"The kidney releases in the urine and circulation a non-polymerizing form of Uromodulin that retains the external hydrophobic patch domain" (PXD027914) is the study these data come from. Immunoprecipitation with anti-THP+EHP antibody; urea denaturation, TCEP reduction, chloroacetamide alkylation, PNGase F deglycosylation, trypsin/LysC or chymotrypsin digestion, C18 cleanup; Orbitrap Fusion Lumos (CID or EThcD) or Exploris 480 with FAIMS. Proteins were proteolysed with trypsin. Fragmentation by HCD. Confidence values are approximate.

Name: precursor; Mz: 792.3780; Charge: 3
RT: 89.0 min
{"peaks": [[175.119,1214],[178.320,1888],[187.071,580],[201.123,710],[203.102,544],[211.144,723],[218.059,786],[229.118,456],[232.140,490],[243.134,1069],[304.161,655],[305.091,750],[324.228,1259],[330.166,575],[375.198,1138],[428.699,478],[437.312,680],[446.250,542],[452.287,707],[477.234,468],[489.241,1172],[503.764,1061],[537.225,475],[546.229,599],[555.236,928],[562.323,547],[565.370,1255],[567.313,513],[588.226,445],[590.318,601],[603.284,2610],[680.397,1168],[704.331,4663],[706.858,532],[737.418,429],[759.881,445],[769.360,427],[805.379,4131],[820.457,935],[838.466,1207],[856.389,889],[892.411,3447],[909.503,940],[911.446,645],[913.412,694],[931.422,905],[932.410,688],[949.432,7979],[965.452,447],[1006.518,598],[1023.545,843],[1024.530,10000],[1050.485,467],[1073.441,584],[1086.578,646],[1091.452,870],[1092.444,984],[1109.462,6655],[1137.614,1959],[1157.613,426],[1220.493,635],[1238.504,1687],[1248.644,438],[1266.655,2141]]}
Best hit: IPLIQN(deam)GTADIEC(cam)GSTTNNAER 50%; else IPLIQN(deam)GTADLEC(cam)GSTTNNAER 50%
The I/L forms fit the peaks equally well.
Measured neutral mass: 2374.112 Da
Peak identities (first sequence): b10 = 1024.530, y9 = 949.432, y10 = 1109.462, y6 = 704.331, y7 = 805.379, y8 = 892.411, y5 = 603.284, b12 = 1266.655, b11 = 1137.614, y11 = 1238.504, b3 = 324.228, b5 = 565.370, y1 = 175.119, b8 = 838.466, y4 = 489.241, b6 = 680.397, y3 = 375.198, IE internal = 243.134, y10-NH3 = 1092.444, b9 = 909.503, b8-H2O = 820.457, y10++ = 555.236, y9-H2O = 931.422, y10-H2O = 1091.452, C(cam)G internal = 218.059, C(cam)GS internal = 305.091, b2 = 211.144, DI-CO internal = 201.123, PLIQ internal = 452.287, y9-NH3 = 932.410, b4 = 437.312, y2 = 304.161, y11-H2O = 1220.493, y10-H2O++ = 546.229, b10-H2O = 1006.518, AD internal = 187.071, TT internal = 203.102, PLIQN(deam) internal = 567.313, DI internal = 229.118, b12-H2O = 1248.644, b7 = 737.418